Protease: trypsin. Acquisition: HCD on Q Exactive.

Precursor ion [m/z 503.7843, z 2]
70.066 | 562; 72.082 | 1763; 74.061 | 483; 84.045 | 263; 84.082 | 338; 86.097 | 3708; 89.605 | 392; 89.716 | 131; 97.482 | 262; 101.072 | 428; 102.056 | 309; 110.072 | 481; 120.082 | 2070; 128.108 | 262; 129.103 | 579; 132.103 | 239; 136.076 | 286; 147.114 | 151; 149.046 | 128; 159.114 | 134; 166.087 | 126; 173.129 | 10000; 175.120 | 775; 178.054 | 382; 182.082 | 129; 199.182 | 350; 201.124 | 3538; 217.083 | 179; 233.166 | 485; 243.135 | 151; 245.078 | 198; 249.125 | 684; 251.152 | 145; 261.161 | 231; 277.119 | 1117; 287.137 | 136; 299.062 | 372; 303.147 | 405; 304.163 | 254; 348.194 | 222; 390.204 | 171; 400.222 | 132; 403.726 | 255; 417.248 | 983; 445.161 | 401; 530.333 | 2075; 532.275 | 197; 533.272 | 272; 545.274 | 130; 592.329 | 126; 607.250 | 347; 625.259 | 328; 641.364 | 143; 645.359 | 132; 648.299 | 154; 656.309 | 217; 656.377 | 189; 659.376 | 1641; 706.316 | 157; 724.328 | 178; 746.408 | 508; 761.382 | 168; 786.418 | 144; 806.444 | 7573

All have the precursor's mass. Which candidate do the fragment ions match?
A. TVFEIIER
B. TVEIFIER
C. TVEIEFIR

Answer: A
Matched fragment ions of the b and y series: 9 for A, 6 for B and 4 for C.

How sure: high
Peak labels: 72.08 is imm(V); 74.06 is a1+; 84.05 is imm(E-H2O); 86.10 is imm(L/I); 102.06 is imm(E); 120.08 is imm(F); 173.13 is a2+; 175.12 is y1+; 201.12 is b2+; 243.14 is internal EI; 249.13 is internal FE-CO; 277.12 is internal FE; 287.14 is y2-NH3+; 304.16 is y2+; 348.19 is b3+; 390.20 is internal FEI; 400.22 is y3-NH3+; 403.73 is y6++; 417.25 is y3+; 530.33 is y4+; 641.36 is y5-H2O+; 659.38 is y5+; 806.44 is y6+